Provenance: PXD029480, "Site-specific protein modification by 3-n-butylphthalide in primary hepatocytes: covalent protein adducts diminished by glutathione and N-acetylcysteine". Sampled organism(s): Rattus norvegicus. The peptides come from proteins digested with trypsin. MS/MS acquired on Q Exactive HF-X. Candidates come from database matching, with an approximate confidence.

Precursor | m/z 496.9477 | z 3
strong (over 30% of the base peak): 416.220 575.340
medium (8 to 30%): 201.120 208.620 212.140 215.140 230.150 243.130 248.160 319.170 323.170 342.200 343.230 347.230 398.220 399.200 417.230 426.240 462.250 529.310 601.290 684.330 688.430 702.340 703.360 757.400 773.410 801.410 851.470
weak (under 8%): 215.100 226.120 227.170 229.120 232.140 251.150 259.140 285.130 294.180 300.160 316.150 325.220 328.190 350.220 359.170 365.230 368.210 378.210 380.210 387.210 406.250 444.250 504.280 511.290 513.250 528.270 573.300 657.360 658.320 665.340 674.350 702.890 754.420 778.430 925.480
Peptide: SDRLETVILDVTK [99%]
Modified residues: none; Formula: C64H113N17O23; Monoisotopic mass: 1487.8195 Da; Mass error: +1.2 ppm; Matched intensity: 36%; Bonds covered: 8 of 12; Termini: one end was not made by the enzyme
What each peak is: y2+ at 248.160, y3+ at 347.230, y4+ at 462.250, y5+ at 575.340, y6+ at 688.430, b3+ at 359.170, b5+ at 601.290, b6+ at 702.340, b7+ at 801.410, y2-H2O+ at 230.150, y4-H2O+ at 444.250, b6-H2O+ at 684.330, a5+ at 573.300, a6+ at 674.350, a7+ at 773.410, int. DVT at 316.150, int. ILD at 342.200